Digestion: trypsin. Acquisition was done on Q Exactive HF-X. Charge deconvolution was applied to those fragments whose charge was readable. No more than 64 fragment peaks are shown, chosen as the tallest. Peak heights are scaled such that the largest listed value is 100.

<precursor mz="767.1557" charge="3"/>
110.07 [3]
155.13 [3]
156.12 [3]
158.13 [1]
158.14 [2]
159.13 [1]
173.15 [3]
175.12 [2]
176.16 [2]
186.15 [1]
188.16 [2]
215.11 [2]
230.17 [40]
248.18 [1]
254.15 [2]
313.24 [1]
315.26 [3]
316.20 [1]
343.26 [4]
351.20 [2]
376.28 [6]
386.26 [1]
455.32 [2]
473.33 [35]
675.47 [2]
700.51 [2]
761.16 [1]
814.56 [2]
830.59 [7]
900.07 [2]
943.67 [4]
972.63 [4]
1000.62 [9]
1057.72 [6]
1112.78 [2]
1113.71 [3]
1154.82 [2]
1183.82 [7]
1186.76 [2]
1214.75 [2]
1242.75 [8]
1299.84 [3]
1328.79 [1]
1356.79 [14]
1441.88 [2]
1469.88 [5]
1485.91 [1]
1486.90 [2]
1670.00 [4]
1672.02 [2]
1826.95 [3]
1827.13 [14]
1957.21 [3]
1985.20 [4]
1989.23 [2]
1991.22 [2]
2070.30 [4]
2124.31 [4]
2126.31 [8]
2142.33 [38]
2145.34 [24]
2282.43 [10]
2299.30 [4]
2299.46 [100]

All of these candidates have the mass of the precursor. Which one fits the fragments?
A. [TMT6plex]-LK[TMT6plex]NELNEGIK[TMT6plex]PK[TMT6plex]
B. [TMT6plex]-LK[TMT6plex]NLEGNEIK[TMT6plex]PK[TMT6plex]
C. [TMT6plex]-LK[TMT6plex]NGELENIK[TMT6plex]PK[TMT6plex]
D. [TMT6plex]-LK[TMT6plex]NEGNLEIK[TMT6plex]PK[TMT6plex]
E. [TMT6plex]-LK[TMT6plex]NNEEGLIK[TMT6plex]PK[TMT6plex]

C

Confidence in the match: almost certain, 99%
Identified fragments: intact tag (230.17); a1 (315.26); b1 (343.26); y1 (376.28); y2-H2O (455.32); y2 (473.33); b2 (700.51); precursor-H2O+++ (761.16); b3 (814.56); y3 (830.59); y4 (943.67); a5 (972.63); b5 (1000.62); y5 (1057.72); b6 (1113.71); y6 (1186.76); a7 (1214.75); b7 (1242.75); y7 (1299.84); a8 (1328.79); b8 (1356.79); a9 (1441.88); b9 (1469.88); y9 (1485.91); b10 (1827.13); y11 (1957.21); precursor (2299.46)